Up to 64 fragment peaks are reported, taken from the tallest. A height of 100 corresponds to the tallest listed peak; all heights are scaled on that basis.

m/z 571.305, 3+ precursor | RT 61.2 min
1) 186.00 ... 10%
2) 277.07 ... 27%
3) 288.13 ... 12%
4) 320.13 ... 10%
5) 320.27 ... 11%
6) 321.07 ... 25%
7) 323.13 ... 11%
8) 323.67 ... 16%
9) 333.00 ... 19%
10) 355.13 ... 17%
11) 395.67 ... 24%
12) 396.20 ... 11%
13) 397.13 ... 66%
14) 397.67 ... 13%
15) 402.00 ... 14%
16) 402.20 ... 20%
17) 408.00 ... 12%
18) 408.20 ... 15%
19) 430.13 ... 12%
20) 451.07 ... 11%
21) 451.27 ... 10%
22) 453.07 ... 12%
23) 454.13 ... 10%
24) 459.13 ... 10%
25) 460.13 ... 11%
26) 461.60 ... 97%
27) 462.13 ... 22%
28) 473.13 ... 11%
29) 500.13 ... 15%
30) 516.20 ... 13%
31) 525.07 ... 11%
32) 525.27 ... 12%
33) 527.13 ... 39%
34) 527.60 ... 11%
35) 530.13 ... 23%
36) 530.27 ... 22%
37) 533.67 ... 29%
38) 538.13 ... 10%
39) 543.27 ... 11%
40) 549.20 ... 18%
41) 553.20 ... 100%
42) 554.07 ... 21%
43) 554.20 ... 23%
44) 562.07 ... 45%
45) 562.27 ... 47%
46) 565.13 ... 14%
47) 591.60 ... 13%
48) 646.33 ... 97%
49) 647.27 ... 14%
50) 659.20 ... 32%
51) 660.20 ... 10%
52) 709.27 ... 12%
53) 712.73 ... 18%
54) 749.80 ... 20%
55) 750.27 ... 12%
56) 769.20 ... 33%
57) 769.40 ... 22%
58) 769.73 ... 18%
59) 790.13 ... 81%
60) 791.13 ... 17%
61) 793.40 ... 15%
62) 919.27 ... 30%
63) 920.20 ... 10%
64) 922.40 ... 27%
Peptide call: (tmtpro)-IK(succ)FEMEQNLR
ID confidence: good
PTMs: a TMTpro tag on the N-terminus and succinylation on K2; Calculated monoisotopic mass: 1710.8935 Da; Share of listed intensity explained: 50%; Bonds covered: 8 of 9; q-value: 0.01; Source protein: Keratin, type I cytoskeletal 9 (KRT9, P35527); Residues: 241-250; Residues the ladder does not order: I1-K2
Ion assignments: y2 at 288.13 | y3 at 402.20 | y4 at 530.13 | y5 at 659.20 | y6 at 790.13 | y6++ at 395.67 | y7 at 919.27 | y7++ at 460.13 | y8++ at 533.67 | b2 at 646.33 | b2++ at 323.67 | b3 at 793.40 | b3++ at 397.13 | b4 at 922.40 | b4++ at 461.60 | b5++ at 527.13 | b6++ at 591.60 | b8++ at 712.73 | b9++ at 769.20 | b2 isotope at 647.27 | y5 isotope at 660.20 | y6 isotope at 791.13 | y7 isotope at 920.20

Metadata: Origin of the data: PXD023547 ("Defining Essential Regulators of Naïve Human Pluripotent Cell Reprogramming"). In terms of species, the sample is from Homo sapiens. The sample: material: pluripotent stem cell chromatin; extract: anti-PCGF3+5 chromatin immunoprecipitation (RIME). Cleavage enzyme: trypsin. Data were collected with CID fragmentation on Orbitrap Fusion Lumos. Fragment tolerance: 0.5 m/z.